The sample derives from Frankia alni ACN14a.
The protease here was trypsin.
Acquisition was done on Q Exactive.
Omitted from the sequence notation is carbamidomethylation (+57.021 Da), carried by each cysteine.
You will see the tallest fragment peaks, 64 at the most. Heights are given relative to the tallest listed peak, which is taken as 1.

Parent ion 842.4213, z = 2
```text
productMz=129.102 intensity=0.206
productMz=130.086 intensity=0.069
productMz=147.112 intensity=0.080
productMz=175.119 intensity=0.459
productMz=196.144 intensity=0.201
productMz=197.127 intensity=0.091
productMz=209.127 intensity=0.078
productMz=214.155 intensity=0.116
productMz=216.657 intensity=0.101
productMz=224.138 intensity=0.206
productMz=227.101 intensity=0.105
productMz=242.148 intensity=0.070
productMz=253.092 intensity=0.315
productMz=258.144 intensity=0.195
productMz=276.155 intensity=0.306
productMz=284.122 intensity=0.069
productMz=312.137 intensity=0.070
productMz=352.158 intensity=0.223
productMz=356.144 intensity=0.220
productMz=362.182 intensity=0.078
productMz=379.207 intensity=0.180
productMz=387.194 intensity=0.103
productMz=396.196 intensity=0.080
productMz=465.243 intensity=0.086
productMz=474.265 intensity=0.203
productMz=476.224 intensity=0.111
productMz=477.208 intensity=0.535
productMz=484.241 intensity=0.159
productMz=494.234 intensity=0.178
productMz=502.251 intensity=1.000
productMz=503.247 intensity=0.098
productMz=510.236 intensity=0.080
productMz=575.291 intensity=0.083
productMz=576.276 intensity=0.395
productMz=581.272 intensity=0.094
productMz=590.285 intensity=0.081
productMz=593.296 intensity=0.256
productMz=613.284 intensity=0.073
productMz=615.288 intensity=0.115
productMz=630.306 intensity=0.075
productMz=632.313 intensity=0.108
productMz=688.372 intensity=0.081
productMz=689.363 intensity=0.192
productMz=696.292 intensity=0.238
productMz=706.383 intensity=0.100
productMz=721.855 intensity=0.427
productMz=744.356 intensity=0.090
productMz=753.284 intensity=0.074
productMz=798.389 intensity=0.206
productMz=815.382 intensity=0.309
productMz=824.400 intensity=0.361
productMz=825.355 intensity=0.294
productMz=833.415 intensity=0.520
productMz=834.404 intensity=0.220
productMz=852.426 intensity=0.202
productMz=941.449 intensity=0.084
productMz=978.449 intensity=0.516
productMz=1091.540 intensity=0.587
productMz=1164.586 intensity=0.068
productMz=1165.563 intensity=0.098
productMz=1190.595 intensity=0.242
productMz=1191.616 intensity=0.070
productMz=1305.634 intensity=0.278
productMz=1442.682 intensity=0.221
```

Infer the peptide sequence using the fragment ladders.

Precursor at m/z 842.4213 and 2+, hence neutral mass 1682.828 Da.

y series (read from the C-terminus; start 19.018, water plus a proton):
y1 147.112: +128.094 = K
y2 276.155: +129.043 = E
y4 502.251: +226.096 = a gap that could be E + P
y5 630.306: +128.055 = Q
y6 744.356: +114.050 = N
y7 815.382: +71.026 = A
y8 978.449: +163.067 = Y
y9 1091.540: +113.091 = L/I
y10 1190.595: +99.055 = V
y11 1305.634: +115.039 = D
y12 1442.682: +137.048 = H
From the final y ion to the full peptide (MH+): 241.15 = a gap that could be L/I + Q

Stepping through the b ions from the N-terminus, beginning from a proton (1.007):
b2 242.148: +241.141 = a gap that could be L/I + Q
b3 379.207: +137.059 = H
b4 494.234: +115.027 = D
b5 593.296: +99.062 = V
b6 706.383: +113.087 = L/I

Together the steps give [241.141]HDVLYANQ[226.096]EK, with each open stretch written as its mass. L stands for leucine or isoleucine, which have the same mass.

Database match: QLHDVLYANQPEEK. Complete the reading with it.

Gap 241.141 -> QL (241.143)
Gap 226.096 -> PE (226.095)
Whole peptide: calculated 1682.826 Da, measured 1682.828.

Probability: 99%
Marked peaks: 147.112 is y(1) | 276.155 is y(2) | 502.251 is y(4) | 630.306 is y(5) | 744.356 is y(6) | 815.382 is y(7) | 978.449 is y(8) | 1091.540 is y(9) | 1190.595 is y(10) | 1305.634 is y(11) | 1442.682 is y(12) | 721.855 is y(12)++ | 242.148 is b(2) | 379.207 is b(3) | 494.234 is b(4) | 593.296 is b(5) | 706.383 is b(6) | 129.102 is y(1)-H2O | 130.086 is y(1)-NH3 | 258.144 is y(2)-H2O | 484.241 is y(4)-H2O | 613.284 is y(5)-NH3 | 224.138 is b(2)-H2O | 362.182 is b(3)-NH3 | 476.224 is b(4)-H2O | 477.208 is b(4)-NH3 | 575.291 is b(5)-H2O | 576.276 is b(5)-NH3 | 688.372 is b(6)-H2O | 689.363 is b(6)-NH3 | 852.426 is b(7)-NH3 | 1164.586 is b(10)-H2O | 1165.563 is b(10)-NH3 | 214.155 is a(2) | 833.415 is p-H2O++ | 227.101 is internal-PE | 253.092 is internal-HD | 352.158 is internal-HDV | 356.144 is internal-PEE | 465.243 is internal-LHDV